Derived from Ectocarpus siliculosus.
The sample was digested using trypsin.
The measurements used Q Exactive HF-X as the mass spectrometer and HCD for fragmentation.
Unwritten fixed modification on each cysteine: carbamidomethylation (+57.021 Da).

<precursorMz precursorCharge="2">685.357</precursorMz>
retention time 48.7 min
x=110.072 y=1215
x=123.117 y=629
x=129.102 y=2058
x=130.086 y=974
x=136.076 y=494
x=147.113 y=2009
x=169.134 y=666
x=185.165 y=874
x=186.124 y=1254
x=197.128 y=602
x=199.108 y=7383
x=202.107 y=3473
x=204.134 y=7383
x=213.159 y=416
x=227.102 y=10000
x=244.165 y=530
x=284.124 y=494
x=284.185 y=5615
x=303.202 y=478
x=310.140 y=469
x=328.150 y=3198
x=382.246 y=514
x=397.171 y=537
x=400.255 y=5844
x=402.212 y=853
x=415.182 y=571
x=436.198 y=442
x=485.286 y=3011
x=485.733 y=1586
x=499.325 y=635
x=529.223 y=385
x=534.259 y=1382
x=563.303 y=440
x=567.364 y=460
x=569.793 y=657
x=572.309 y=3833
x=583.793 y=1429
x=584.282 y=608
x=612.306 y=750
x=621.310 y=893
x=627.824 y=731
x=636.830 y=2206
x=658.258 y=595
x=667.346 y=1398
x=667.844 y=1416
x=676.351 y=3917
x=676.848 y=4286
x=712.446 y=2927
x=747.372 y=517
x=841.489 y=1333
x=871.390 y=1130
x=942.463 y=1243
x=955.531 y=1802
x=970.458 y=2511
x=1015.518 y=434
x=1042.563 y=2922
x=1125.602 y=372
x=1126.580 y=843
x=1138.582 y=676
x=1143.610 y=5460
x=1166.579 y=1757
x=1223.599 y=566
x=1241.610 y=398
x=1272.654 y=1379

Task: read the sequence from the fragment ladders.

Precursor record: m/z 685.357 | charge 2+ | neutral mass 1368.699 Da.

y series, read from the C-terminus, beginning at water plus a proton (19.018):
y1 147.113: +128.095 = K
y2 204.134: +57.021 = G
y3 303.202: +99.068 = V
y4 400.255: +97.053 = P
y5 499.325: +99.070 = V
y7 712.446: +213.121 = possibly G + R, or N + V
y8 841.489: +129.043 = E
y9 955.531: +114.042 = N
y10 1042.563: +87.032 = S
y11 1143.610: +101.047 = T
y12 1272.654: +129.044 = E
Gap from the last y ion to MH+: 97.05 = P

Reading from the N-terminal end, the b series starts at a proton (1.007):
b2 227.102: +226.095 = possibly E + P
b3 328.150: +101.048 = T
b4 415.182: +87.032 = S
b5 529.223: +114.041 = N
b? 871.390: +342.167 = possibly R + W
b? 970.458: +99.068 = V
b? 1166.579: +196.121 = possibly P + V
b? 1223.599: +57.020 = G
From: last b ion; to: whole peptide (MH+ - H2O); difference: 128.10 = K

The steps fix PETSNE<213.121>VPVGK, where a mass stands for residues that they leave open.

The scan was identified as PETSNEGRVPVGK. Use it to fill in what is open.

GR weighs 213.123, for the gap of 213.121.
Total: 1368.700 Da calculated, 1368.699 Da from the precursor.

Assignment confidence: 0.99
Peaks accounted for:
129.102: y1-H2O
130.086: y1-NH3
147.113: y1
169.134: int(VP-CO)
186.124: y2-H2O
197.128: int(VP)
199.108: a2
204.134: y2
227.102: b2
303.202: y3
310.140: b3-H2O
328.150: b3
382.246: y4-H2O
397.171: b4-H2O
400.255: y4
415.182: b4
436.198: b8 2+
485.733: b9 2+
499.325: y5
529.223: b5
534.259: b10 2+
563.303: y11-H2O 2+
572.309: y11 2+
583.793: b11 2+
612.306: b12 2+
627.824: y12-H2O 2+
636.830: y12 2+
676.351: precursor-H2O 2+
676.848: precursor-NH3 2+
712.446: y7
841.489: y8
871.390: b8
942.463: a9
955.531: y9
970.458: b9
1042.563: y10
1125.602: y11-H2O
1126.580: y11-NH3
1138.582: a11
1143.610: y11
1166.579: b11
1223.599: b12
1272.654: y12